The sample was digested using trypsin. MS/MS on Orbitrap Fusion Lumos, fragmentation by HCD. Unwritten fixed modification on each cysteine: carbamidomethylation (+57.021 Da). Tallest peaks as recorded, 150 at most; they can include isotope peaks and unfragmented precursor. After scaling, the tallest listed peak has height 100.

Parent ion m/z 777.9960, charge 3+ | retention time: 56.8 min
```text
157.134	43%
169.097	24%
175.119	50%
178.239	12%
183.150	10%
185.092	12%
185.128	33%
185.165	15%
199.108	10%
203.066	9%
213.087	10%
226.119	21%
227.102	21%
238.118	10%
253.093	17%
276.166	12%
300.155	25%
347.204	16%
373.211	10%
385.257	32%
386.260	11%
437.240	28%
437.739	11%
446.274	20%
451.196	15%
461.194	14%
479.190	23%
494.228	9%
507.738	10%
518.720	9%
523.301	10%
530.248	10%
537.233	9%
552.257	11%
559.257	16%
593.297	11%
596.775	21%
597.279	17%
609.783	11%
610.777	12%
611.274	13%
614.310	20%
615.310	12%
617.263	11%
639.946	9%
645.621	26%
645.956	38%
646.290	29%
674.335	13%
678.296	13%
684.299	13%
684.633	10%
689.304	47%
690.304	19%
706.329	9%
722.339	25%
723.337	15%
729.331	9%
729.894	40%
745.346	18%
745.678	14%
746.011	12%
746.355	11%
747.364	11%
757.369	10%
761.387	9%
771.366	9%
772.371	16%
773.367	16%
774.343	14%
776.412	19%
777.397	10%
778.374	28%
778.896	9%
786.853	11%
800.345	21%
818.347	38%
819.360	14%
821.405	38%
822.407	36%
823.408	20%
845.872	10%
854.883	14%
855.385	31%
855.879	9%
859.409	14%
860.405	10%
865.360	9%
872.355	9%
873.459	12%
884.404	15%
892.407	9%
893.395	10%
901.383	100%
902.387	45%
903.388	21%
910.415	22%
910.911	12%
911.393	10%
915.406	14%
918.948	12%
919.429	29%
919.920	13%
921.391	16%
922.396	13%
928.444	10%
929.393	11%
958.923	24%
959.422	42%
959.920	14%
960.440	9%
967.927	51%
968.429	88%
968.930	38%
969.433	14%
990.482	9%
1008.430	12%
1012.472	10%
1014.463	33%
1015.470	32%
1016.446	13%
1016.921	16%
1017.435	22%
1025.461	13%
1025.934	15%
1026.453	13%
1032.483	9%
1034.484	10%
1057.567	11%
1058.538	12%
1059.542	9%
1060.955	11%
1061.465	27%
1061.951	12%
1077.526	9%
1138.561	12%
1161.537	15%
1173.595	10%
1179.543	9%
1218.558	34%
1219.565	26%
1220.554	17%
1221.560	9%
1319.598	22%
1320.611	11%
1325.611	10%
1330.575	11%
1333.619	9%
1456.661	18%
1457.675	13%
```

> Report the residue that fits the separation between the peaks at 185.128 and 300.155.
Spacing 115.027 -> aspartate (D), residue mass 115.027.

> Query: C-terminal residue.
Arginine, i.e. R.

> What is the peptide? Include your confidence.
1. IADPEHDHTGFLT[Phospho]EY[Phospho]VATR (prob. 0.99)

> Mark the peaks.
y1	175.119
y2	276.166
y3	347.204
y4	446.274
y5	689.304
y6	818.347
y16^2	1016.921
b2	185.128
b3	300.155
b8	915.406
b9	1016.446
b10^2	537.233
b11^2	610.777
b12	1333.619
y6-H2O	800.345
y7-H3PO4	901.383
y7-H3PO4^2	451.196
y8-H3PO4	1014.463
y8-H3PO4^2	507.738
y9-H3PO4	1161.537
y10-H3PO4	1218.558
y10-H3PO4^2	609.783
y11-H3PO4	1319.598
y12-H3PO4	1456.661
y14-H3PO4^2	854.883
y16-H3PO4^2	967.927
y17-H3PO4^2	1025.461
y18-H3PO4^2	1060.955
a2	157.134
precursor-H3PO4^3	745.346
internal DPEH	479.190
b11^2 isotope	611.274
y5 isotope	690.304
precursor-H3PO4^3 isotope	745.678
precursor-H3PO4^3 2nd isotope	746.011
y7-H3PO4 isotope	902.387
y7-H3PO4 2nd isotope	903.388
y16-H3PO4^2 isotope	968.429
y16-H3PO4^2 2nd isotope	968.930
y16-H3PO4^2 3rd isotope	969.433
y8-H3PO4 isotope	1015.470
y18-H3PO4^2 isotope	1061.465
y10-H3PO4 isotope	1219.565
y11-H3PO4 isotope	1320.611
y12-H3PO4 isotope	1457.675

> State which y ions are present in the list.
y1, y2, y3, y4, y5, y6 and y16.

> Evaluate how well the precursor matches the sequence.
Computed m/z 777.9943, giving +2.2 ppm error.

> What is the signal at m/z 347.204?
The peak at m/z 347.204 is y3: the last 3 residues (ATR), charge 1+.

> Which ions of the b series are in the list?
b2, b3, b8, b9, b10, b11 and b12.